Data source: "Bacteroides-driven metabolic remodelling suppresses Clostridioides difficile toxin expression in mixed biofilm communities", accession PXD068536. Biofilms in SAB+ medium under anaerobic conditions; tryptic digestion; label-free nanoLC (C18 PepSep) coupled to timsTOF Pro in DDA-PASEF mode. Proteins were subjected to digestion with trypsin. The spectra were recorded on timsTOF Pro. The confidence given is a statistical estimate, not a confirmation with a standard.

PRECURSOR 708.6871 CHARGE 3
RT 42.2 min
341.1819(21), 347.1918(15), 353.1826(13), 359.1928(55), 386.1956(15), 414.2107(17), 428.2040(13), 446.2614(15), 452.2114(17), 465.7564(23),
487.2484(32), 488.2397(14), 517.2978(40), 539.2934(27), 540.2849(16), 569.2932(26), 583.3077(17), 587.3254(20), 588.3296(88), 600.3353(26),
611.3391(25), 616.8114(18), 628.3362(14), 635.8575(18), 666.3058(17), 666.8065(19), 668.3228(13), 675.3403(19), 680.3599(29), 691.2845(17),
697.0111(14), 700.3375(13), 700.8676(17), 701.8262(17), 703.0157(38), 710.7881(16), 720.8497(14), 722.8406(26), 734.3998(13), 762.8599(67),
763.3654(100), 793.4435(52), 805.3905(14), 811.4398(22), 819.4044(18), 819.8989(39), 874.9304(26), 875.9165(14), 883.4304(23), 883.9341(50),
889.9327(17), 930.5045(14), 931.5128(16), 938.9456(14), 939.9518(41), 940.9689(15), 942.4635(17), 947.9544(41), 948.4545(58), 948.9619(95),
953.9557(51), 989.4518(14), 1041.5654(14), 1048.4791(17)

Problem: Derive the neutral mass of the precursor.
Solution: Subtract 1.00728 from the m/z and multiply the result by 3: 2123.039 Da.

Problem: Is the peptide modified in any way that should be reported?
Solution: No, none to report.

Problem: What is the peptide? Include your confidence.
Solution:
* TKEQLSMNDFHLYAVEAK - near certain, 99%

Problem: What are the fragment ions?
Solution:
m/z 763.37: y(13)++ isotope
m/z 948.96: y(16)++ 2nd isotope
m/z 762.86: y(13)++
m/z 948.45: y(16)++ isotope
m/z 359.19: b(3)
m/z 793.44: y(7)
m/z 953.96: b(16)++
m/z 947.95: y(16)++
m/z 517.30: y(5)
m/z 703.02: prec-NH3+++
m/z 487.25: b(4)
m/z 680.36: y(6)
m/z 539.29: y(9)++
m/z 600.34: b(5)
m/z 722.84: b(12)++
m/z 883.43: y(15)++
m/z 465.76: y(8)++
m/z 341.18: b(3)-H2O
m/z 666.81: b(11)++ isotope
m/z 819.40: y(14)++
m/z 666.31: b(11)++
m/z 414.21: internal HLY
m/z 583.31: b(5)-NH3
m/z 931.51: y(8) isotope
m/z 446.26: y(4)
m/z 347.19: y(3)
m/z 938.95: y(16)-H2O++
m/z 930.50: y(8)